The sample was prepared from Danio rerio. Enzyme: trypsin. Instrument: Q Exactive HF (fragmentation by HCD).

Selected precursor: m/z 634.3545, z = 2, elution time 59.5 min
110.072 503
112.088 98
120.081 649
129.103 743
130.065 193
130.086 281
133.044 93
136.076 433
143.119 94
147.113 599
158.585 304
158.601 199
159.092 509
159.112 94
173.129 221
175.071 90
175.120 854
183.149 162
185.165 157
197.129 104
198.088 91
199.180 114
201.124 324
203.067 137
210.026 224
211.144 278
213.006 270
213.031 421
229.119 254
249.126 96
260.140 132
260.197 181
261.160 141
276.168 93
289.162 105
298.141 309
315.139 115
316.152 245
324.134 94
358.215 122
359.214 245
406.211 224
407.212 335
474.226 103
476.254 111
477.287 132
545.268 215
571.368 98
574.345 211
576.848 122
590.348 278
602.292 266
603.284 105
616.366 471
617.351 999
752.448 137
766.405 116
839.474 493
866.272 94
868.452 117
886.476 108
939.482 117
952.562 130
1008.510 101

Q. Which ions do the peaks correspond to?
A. y1 +K 147.11, y2 +L 260.20, y6 752.45, y7 +S 839.47, y8 +L 952.56, y10^2 +SL 576.85, b2 +DS 203.07, b3 +L 316.15, b7 766.41, b9 +QN 1008.51, y1-H2O 129.10, y1-NH3 130.09, b3-H2O 298.14, a2 175.07, H immonium 110.07

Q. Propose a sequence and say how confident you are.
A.
* DSLLSHIQNLK | 99%